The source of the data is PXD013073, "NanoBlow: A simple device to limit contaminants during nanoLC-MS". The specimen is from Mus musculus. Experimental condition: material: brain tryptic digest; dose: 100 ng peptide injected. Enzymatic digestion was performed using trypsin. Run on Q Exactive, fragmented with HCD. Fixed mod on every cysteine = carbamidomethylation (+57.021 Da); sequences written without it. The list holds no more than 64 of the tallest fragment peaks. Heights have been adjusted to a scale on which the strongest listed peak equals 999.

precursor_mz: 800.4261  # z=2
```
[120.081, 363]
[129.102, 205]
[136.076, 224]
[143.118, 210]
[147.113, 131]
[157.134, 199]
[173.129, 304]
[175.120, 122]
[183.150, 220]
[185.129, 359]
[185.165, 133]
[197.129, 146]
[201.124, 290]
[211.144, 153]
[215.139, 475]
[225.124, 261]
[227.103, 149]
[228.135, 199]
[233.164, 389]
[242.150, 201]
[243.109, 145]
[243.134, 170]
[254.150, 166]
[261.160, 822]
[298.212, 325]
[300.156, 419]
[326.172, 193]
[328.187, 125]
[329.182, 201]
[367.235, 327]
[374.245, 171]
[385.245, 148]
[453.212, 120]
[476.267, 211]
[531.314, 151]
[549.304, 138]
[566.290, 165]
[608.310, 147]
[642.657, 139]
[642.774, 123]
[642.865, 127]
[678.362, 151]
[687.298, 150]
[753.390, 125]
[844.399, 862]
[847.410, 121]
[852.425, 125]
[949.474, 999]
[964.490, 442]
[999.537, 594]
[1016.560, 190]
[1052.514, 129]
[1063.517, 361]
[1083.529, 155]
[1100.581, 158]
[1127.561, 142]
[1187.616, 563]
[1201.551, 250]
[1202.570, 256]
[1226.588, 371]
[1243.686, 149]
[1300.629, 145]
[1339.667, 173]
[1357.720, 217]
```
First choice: LFIYNPSSGEFLGR
Confidence in the match: 0.90
Monoisotopic mass: 1598.8093 Da
Precursor mass error: +17.7 ppm
Protein match: Sodium/potassium-transporting ATPase subunit beta-3 (Atp1b3, P97370)
Location: 18-31
Taxon: Mus musculus
Stretches of unproven order: L1-F2, G9-G13
Peak labels: immonium F = 120.081, immonium Y = 136.076, y1 = 175.120, a2 = 233.164, b2 = 261.160, b3 = 374.245, y6 = 678.362, y8 = 852.425, y9 = 949.474, y10 = 1063.517, y11 = 1226.588, y12 = 1339.667